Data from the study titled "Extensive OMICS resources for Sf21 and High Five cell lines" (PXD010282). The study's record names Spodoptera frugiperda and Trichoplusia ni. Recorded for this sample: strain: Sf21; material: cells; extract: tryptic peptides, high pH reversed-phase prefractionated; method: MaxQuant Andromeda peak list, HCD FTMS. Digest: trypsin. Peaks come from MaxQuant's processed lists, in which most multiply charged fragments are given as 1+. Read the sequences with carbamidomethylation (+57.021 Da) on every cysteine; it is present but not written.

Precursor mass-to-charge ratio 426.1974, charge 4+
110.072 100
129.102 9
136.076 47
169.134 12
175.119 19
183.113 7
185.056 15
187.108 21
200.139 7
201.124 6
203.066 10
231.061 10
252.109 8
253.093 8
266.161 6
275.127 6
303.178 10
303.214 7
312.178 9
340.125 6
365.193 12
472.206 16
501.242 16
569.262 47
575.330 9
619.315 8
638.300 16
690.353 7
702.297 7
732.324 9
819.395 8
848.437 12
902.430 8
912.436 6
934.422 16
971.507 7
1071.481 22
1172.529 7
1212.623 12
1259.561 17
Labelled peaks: [(110.072, "H immonium"), (1071.481, "y_9+"), (1259.561, "y_11+"), (934.422, "y_8+"), (129.102, "y_1-H2O+"), (619.315, "y_5+"), (819.395, "y_7+"), (303.214, "y_2+"), (690.353, "y_6+"), (1172.529, "y_10+"), (201.124, "a_2+")]
First choice: LDDVSTHDEASNDRK (firm)
Chemical formula: C67H108N22O30
Calculated monoisotopic mass: 1700.7602 Da
Precursor error: +0.2 ppm
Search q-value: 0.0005
Source protein: Chromodomain-helicase-DNA-binding protein 1 (LOC126911471, A0A2H1VTI9)
Location: 1372-1386
Taxon: Spodoptera frugiperda
Neutral mass: 1700.760 Da
Order not shown by the fragments: L1-V4, S11-D13, R14-K15